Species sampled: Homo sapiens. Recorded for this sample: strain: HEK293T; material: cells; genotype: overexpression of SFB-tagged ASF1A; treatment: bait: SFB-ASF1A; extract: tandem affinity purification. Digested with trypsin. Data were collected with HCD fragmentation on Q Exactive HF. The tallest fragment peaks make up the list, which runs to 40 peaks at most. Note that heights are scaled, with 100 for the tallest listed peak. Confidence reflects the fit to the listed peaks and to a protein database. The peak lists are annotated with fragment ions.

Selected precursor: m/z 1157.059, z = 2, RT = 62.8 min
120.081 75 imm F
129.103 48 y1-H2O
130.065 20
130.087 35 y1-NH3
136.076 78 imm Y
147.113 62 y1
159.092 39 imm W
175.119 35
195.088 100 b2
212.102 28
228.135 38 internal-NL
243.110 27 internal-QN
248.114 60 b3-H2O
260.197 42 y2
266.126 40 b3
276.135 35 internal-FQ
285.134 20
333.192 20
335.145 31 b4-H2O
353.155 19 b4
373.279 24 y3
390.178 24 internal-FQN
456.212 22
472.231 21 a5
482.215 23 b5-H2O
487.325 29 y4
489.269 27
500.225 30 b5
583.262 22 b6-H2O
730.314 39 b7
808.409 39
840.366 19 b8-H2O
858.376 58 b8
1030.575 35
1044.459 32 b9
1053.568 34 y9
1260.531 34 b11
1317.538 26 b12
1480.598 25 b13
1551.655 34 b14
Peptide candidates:
* HGASFTEQWTDGYAFQNLIK (0.99)
Modifications: none
Calculated monoisotopic mass: 2312.0862 Da
Bonds covered: 15 of 19
From protein: Serine/threonine-protein kinase tousled-like 2 (TLK2, Q86UE8)
Protein positions: 304-323
Observed mass: 2312.103 Da